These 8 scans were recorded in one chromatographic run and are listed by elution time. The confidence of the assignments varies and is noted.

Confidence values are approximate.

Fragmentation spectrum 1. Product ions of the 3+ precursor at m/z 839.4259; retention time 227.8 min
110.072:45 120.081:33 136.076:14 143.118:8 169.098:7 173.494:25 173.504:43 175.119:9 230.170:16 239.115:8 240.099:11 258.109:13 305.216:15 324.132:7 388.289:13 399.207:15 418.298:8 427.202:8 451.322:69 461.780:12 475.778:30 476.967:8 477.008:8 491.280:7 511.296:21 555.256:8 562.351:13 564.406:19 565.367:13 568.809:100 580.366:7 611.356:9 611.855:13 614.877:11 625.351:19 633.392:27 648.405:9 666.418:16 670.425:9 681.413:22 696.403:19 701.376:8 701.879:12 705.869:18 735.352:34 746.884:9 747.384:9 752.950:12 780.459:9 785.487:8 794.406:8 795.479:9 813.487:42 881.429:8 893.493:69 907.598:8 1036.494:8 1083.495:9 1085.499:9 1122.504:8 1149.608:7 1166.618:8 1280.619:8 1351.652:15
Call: [TMTpro]-GSLAFEQQPAVSDSFANVMGR as its M+1 isotope - likely, 70%; other - long shot, 30%
Precursor neutral mass: 2515.256 Da (M+1 peak)
Fragment annotation:
110.072 45 none
120.081 33 imm F
136.076 14 none
143.118 8 none
169.098 7 none
173.494 25 none
173.504 43 none
175.119 9 y1
230.170 16 none
239.115 8 none
240.099 11 none
258.109 13 none
305.216 15 tag ion
324.132 7 none
388.289 13 none
399.207 15 none
418.298 8 none
427.202 8 none
451.322 69 none
461.780 12 none
475.778 30 none
476.967 8 none
477.008 8 none
491.280 7 none
511.296 21 none
555.256 8 none
562.351 13 b3
564.406 19 none
565.367 13 none
568.809 100 none
580.366 7 none
611.356 9 none
611.855 13 none
614.877 11 none
625.351 19 none
633.392 27 b4
648.405 9 none
666.418 16 none
670.425 9 none
681.413 22 none
696.403 19 none
701.376 8 none
701.879 12 none
705.869 18 none
735.352 34 none
746.884 9 none
747.384 9 none
752.950 12 none
780.459 9 b5
785.487 8 none
794.406 8 y7
795.479 9 none
813.487 42 none
881.429 8 y8
893.493 69 none
907.598 8 none
1036.494 8 none
1083.495 9 y10
1085.499 9 none
1122.504 8 none
1149.608 7 none
1166.618 8 none
1280.619 8 none
1351.652 15 none

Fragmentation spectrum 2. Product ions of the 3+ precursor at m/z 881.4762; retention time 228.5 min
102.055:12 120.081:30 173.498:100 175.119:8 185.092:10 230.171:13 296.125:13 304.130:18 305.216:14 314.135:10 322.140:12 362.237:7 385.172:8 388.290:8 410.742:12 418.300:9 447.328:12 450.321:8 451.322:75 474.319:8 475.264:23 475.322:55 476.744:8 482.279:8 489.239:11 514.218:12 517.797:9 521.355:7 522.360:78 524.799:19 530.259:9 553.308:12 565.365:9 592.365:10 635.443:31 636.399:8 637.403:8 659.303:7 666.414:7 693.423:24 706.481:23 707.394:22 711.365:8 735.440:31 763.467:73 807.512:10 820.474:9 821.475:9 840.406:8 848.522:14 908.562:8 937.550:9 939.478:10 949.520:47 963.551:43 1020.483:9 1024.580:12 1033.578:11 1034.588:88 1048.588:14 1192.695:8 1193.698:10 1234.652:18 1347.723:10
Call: [TMTpro]-SSLDLEVGEIASDGSIPTNK[TMTpro] as its M+2 isotope - near certain, 99%
Bonds covered: 10 of 19
Protein: Intermembrane lipid transfer protein VPS13C (Vps13c, Q8BX70)
Precursor neutral mass: 2641.407 Da (M+2 peak)
Fragment annotation:
102.055 12 imm E
120.081 30 none
173.498 100 none
175.119 8 none
185.092 10 none
230.171 13 none
296.125 13 none
304.130 18 none
305.216 14 tag ion
314.135 10 none
322.140 12 none
362.237 7 none
385.172 8 none
388.290 8 none
410.742 12 none
418.300 9 none
447.328 12 none
450.321 8 none
451.322 75 y1
474.319 8 none
475.264 23 none
475.322 55 none
476.744 8 none
482.279 8 none
489.239 11 none
514.218 12 none
517.797 9 none
521.355 7 none
522.360 78 none
524.799 19 none
530.259 9 none
553.308 12 none
565.365 9 y2
592.365 10 b3
635.443 31 none
636.399 8 none
637.403 8 none
659.303 7 none
666.414 7 y3
693.423 24 none
706.481 23 none
707.394 22 b4
711.365 8 none
735.440 31 none
763.467 73 y4
807.512 10 none
820.474 9 b5
821.475 9 b5 iso1
840.406 8 none
848.522 14 none
908.562 8 none
937.550 9 none
939.478 10 none
949.520 47 b6
963.551 43 none
1020.483 9 none
1024.580 12 none
1033.578 11 none
1034.588 88 none
1048.588 14 b7
1192.695 8 none
1193.698 10 none
1234.652 18 b9
1347.723 10 none

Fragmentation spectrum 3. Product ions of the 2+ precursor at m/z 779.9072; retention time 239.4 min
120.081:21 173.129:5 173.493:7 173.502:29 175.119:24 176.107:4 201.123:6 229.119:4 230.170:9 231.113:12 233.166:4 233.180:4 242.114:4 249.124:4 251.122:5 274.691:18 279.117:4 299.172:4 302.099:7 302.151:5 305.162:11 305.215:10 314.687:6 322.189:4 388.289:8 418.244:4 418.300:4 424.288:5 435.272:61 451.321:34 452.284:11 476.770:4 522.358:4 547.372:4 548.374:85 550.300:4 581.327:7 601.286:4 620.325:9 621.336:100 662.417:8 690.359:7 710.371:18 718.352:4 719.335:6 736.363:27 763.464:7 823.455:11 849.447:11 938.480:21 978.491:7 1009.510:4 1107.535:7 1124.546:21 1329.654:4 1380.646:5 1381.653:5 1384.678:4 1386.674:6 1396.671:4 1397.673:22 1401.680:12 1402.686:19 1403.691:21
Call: [TMTpro]-FEELN[Deamidated]ADLFR - near certain, 99%
Precursor mass error: -0.1 ppm
Bonds covered: 9 of 9
Precursor neutral mass: 1557.800 Da
Fragment annotation:
120.081 21 imm F
173.129 5 none
173.493 7 none
173.502 29 none
175.119 24 y1
176.107 4 none
201.123 6 LN[Deamidated]-CO internal
229.119 4 LN[Deamidated] internal
230.170 9 none
231.113 12 none
233.166 4 none
233.180 4 none
242.114 4 none
249.124 4 none
251.122 5 none
274.691 18 none
279.117 4 none
299.172 4 none
302.099 7 N[Deamidated]AD internal
302.151 5 none
305.162 11 y2-NH3
305.215 10 tag ion
314.687 6 none
322.189 4 y2
388.289 8 none
418.244 4 y3-NH3
418.300 4 none
424.288 5 a1
435.272 61 y3
451.321 34 none
452.284 11 b1
476.770 4 none
522.358 4 none
547.372 4 none
548.374 85 none
550.300 4 y4
581.327 7 b2
601.286 4 none
620.325 9 none
621.336 100 y5
662.417 8 none
690.359 7 none
710.371 18 b3
718.352 4 y6-H2O
719.335 6 y6-NH3
736.363 27 y6
763.464 7 none
823.455 11 b4
849.447 11 y7
938.480 21 b5
978.491 7 y8
1009.510 4 b6
1107.535 7 y9
1124.546 21 b7
1329.654 4 none
1380.646 5 none
1381.653 5 none
1384.678 4 none
1386.674 6 none
1396.671 4 none
1397.673 22 none
1401.680 12 none
1402.686 19 none
1403.691 21 none

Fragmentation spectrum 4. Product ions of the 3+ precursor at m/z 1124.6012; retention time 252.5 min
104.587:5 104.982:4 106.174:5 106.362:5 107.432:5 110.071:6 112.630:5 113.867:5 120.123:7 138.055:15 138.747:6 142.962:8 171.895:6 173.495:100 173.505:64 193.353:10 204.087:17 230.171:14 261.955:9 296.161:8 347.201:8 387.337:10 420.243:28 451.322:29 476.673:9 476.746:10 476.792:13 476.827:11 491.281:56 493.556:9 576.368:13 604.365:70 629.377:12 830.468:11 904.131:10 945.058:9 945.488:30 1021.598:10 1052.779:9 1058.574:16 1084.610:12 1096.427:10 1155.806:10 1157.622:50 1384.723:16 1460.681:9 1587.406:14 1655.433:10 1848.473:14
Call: [TMTpro]-DAIPEN[Deamidated]LPPLTADFAEDK[TMTpro]DVC[Carbamidomethyl]K[TMTpro] - very likely, 90%
Precursor mass error: +0.9 ppm
Bonds covered: 8 of 21
Protein: Albumin (ALB, P02769)
Precursor neutral mass: 3370.782 Da
Fragment annotation:
104.587 5 none
104.982 4 none
106.174 5 none
106.362 5 none
107.432 5 none
110.071 6 none
112.630 5 none
113.867 5 none
120.123 7 none
138.055 15 none
138.747 6 none
142.962 8 none
171.895 6 none
173.495 100 none
173.505 64 none
193.353 10 none
204.087 17 none
230.171 14 none
261.955 9 none
296.161 8 none
347.201 8 y3-NH3²⁺
387.337 10 none
420.243 28 b1
451.322 29 y1
476.673 9 none
476.746 10 none
476.792 13 none
476.827 11 none
491.281 56 b2
493.556 9 none
576.368 13 a3
604.365 70 b3
629.377 12 y5²⁺
830.468 11 b5
904.131 10 none
945.058 9 none
945.488 30 b6
1021.598 10 none
1052.779 9 none
1058.574 16 b7
1084.610 12 none
1096.427 10 none
1155.806 10 none
1157.622 50 y15²⁺
1384.723 16 y19²⁺
1460.681 9 none
1587.406 14 none
1655.433 10 none
1848.473 14 none

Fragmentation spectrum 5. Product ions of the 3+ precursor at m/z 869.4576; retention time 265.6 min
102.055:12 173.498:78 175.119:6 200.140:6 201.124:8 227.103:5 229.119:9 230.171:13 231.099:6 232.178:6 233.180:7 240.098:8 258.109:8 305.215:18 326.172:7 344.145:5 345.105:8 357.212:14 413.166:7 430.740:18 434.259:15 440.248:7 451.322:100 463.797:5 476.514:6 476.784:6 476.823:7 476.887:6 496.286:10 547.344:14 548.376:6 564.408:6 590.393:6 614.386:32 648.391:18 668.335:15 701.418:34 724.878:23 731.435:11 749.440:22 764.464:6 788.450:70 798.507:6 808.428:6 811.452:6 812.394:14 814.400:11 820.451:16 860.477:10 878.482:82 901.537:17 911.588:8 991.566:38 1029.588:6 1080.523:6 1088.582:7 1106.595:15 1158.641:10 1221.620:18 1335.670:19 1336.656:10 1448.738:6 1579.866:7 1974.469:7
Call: [TMTpro]-ELTTEIDN[Deamidated]NIEQISSYK[TMTpro] - very likely, 90%; [TMTpro]-ELTTEIDNN[Deamidated]IEQISSYK[TMTpro] - long shot, 10%
Too few site-determining ions to place the modification firmly.
Precursor mass error: -4.2 ppm
Bonds covered: 16 of 16
Protein: Keratin, type I cytoskeletal 10 (KRT10, P13645)
Precursor neutral mass: 2605.351 Da
Fragment annotation (best match):
102.055 12 imm E
173.498 78 none
175.119 6 none
200.140 6 none
201.124 8 IS internal
227.103 5 none
229.119 9 ID internal
230.171 13 none
231.099 6 TE internal
232.178 6 none
233.180 7 none
240.098 8 EQ-H2O internal
258.109 8 EQ internal
305.215 18 tag ion
326.172 7 none
344.145 5 IDN[Deamidated] internal
345.105 8 DN[Deamidated]N internal
357.212 14 none
413.166 7 none
430.740 18 none
434.259 15 b1
440.248 7 none
451.322 100 y1
463.797 5 none
476.514 6 none
476.784 6 none
476.823 7 none
476.887 6 none
496.286 10 none
547.344 14 b2
548.376 6 none
564.408 6 none
590.393 6 none
614.386 32 y2
648.391 18 b3
668.335 15 none
701.418 34 y3
724.878 23 none
731.435 11 b4-H2O
749.440 22 b4
764.464 6 none
788.450 70 y4
798.507 6 none
808.428 6 none
811.452 6 none
812.394 14 none
814.400 11 none
820.451 16 none
860.477 10 b5-H2O
878.482 82 b5
901.537 17 y5
911.588 8 none
991.566 38 b6
1029.588 6 y6
1080.523 6 none
1088.582 7 b7-H2O
1106.595 15 b7
1158.641 10 y7
1221.620 18 b8
1335.670 19 b9
1336.656 10 none
1448.738 6 b10
1579.866 7 none
1974.469 7 none

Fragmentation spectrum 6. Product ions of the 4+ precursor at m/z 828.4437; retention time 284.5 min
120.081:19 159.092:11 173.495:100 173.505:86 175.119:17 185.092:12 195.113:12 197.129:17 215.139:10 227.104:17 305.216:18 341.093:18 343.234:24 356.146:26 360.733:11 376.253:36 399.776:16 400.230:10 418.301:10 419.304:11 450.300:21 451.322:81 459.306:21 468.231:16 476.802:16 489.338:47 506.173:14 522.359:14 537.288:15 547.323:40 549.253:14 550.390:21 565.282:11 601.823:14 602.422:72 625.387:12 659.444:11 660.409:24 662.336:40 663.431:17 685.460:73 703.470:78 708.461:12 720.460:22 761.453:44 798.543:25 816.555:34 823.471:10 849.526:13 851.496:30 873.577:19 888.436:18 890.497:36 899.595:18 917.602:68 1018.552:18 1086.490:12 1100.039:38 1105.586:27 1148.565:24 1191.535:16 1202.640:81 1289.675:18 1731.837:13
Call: [TMTpro]-ALLTITPPPPC[Carbamidomethyl]LPEESSPSQETLSTALR as its M+1 isotope - near certain, 99%
Bonds covered: 18 of 27
Protein: Rho guanine nucleotide exchange factor 40 (Arhgef40, Q3UPH7)
Precursor neutral mass: 3309.746 Da (M+1 peak)
Fragment annotation:
120.081 19 none
159.092 11 none
173.495 100 none
173.505 86 none
175.119 17 y1
185.092 12 SP internal
195.113 12 PP internal
197.129 17 LT-H2O internal
215.139 10 LT internal
227.104 17 PE internal
305.216 18 tag ion
341.093 18 none
343.234 24 none
356.146 26 PEE internal
360.733 11 none
376.253 36 b1
399.776 16 none
400.230 10 none
418.301 10 none
419.304 11 none
450.300 21 none
451.322 81 none
459.306 21 none
468.231 16 PPC[Carbamidomethyl]L internal
476.802 16 none
489.338 47 b2
506.173 14 none
522.359 14 none
537.288 15 none
547.323 40 y5
549.253 14 PPPPC[Carbamidomethyl] internal
550.390 21 none
565.282 11 PPPC[Carbamidomethyl]L internal
601.823 14 y11²⁺
602.422 72 b3
625.387 12 none
659.444 11 none
660.409 24 y6
662.336 40 PPPPC[Carbamidomethyl]L internal
663.431 17 none
685.460 73 b4-H2O
703.470 78 b4
708.461 12 none
720.460 22 none
761.453 44 y7
798.543 25 b5-H2O
816.555 34 b5
823.471 10 none
849.526 13 none
851.496 30 none
873.577 19 none
888.436 18 none
890.497 36 y8
899.595 18 b6-H2O
917.602 68 b6
1018.552 18 y9
1086.490 12 none
1100.039 38 y20²⁺
1105.586 27 y10
1148.565 24 y21²⁺
1191.535 16 none
1202.640 81 y11
1289.675 18 y12
1731.837 13 y16

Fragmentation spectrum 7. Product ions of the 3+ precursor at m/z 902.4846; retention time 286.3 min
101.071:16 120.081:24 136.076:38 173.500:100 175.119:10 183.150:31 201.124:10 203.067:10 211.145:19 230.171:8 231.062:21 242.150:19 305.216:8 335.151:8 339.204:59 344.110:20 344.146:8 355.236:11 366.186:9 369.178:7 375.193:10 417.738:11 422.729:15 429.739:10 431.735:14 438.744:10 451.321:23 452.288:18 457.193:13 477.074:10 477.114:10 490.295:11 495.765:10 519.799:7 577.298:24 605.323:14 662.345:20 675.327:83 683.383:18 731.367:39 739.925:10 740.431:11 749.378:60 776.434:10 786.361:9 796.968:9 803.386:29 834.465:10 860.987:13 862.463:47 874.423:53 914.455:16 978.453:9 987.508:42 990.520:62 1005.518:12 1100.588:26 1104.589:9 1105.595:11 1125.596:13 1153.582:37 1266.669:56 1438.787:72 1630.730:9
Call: [TMTpro]-NADGSIQYLPIQLLAQPTAAC[Carbamidomethyl]R as its M+1 isotope - near certain, 99%
Bonds covered: 15 of 21
Protein: Unconventional myosin-IXb (Myo9b, Q9QY06)
Precursor neutral mass: 2704.432 Da (M+1 peak)
Fragment annotation:
101.071 16 imm Q
120.081 24 none
136.076 38 imm Y
173.500 100 none
175.119 10 y1
183.150 31 LP-CO internal
201.124 10 SI internal
203.067 10 none
211.145 19 LP internal
230.171 8 none
231.062 21 none
242.150 19 IQ internal
305.216 8 tag ion
335.151 8 y2
339.204 59 PIQ internal
344.110 20 none
344.146 8 none
355.236 11 IQL internal
366.186 9 none
369.178 7 none
375.193 10 none
417.738 11 none
422.729 15 none
429.739 10 none
431.735 14 none
438.744 10 none
451.321 23 none
452.288 18 LPIQ internal
457.193 13 none
477.074 10 none
477.114 10 none
490.295 11 b2
495.765 10 none
519.799 7 none
577.298 24 none
605.323 14 b3
662.345 20 b4
675.327 83 y6
683.383 18 none
731.367 39 b5-H2O
739.925 10 none
740.431 11 none
749.378 60 b5
776.434 10 y14²⁺
786.361 9 y7-NH3
796.968 9 none
803.386 29 y7
834.465 10 a6
860.987 13 none
862.463 47 b6
874.423 53 y8
914.455 16 none
978.453 9 none
987.508 42 y9
990.520 62 b7
1005.518 12 none
1100.588 26 y10
1104.589 9 none
1105.595 11 none
1125.596 13 a8
1153.582 37 b8
1266.669 56 b9
1438.787 72 y13
1630.730 9 none

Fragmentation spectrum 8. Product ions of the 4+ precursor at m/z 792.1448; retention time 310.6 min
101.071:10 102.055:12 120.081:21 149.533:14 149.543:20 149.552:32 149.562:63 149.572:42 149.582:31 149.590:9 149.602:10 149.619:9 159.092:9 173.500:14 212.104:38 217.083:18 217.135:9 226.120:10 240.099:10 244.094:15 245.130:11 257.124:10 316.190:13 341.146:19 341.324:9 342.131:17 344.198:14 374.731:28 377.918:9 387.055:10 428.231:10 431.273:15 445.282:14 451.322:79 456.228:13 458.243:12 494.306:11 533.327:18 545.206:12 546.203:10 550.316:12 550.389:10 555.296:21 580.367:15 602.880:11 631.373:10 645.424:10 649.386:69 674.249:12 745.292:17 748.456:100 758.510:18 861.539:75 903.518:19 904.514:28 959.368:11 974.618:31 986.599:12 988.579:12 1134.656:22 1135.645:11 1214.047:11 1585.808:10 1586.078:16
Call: [TMTpro]-GTSVVLIC[Carbamidomethyl]PQDGM[Oxidation]EAIPNPFVQQQDT as its M+1 isotope - toss-up, 50%; other - toss-up, 50%
Precursor neutral mass: 3164.550 Da (M+1 peak)
Fragment annotation:
101.071 10 imm Q
102.055 12 y1-H2O
120.081 21 imm F
149.533 14 none
149.543 20 none
149.552 32 none
149.562 63 none
149.572 42 none
149.582 31 none
149.590 9 none
149.602 10 none
149.619 9 none
159.092 9 none
173.500 14 none
212.104 38 none
217.083 18 y2-H2O
217.135 9 none
226.120 10 none
240.099 10 none
244.094 15 none
245.130 11 none
257.124 10 none
316.190 13 none
341.146 19 PQD internal
341.324 9 none
342.131 17 none
344.198 14 PFV internal
374.731 28 none
377.918 9 none
387.055 10 none
428.231 10 none
431.273 15 none
445.282 14 none
451.322 79 none
456.228 13 PNPF internal
458.243 12 NPFV internal
494.306 11 none
533.327 18 none
545.206 12 PQDGM[Oxidation] internal
546.203 10 none
550.316 12 b3
550.389 10 none
555.296 21 PNPFV internal
580.367 15 none
602.880 11 none
631.373 10 b4-H2O
645.424 10 none
649.386 69 b4
674.249 12 PQDGM[Oxidation]E internal
745.292 17 none
748.456 100 b5
758.510 18 none
861.539 75 b6
903.518 19 none
904.514 28 none
959.368 11 none
974.618 31 b7
986.599 12 none
988.579 12 none
1134.656 22 b8
1135.645 11 none
1214.047 11 none
1585.808 10 none
1586.078 16 none

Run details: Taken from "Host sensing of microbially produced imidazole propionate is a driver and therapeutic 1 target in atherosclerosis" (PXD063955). Source species: Mus musculus. Cells lysed in 2% SDS/TCEP buffer with protease and phosphatase inhibitors, boiled, clarified; protein digested and analysed by LC-MS/MS on an Orbitrap Fusion, likely isobaric-labelled multiplexes with peptide fractions. Enzyme: trypsin. Peptides were fragmented with HCD and the spectra were recorded on Orbitrap Fusion.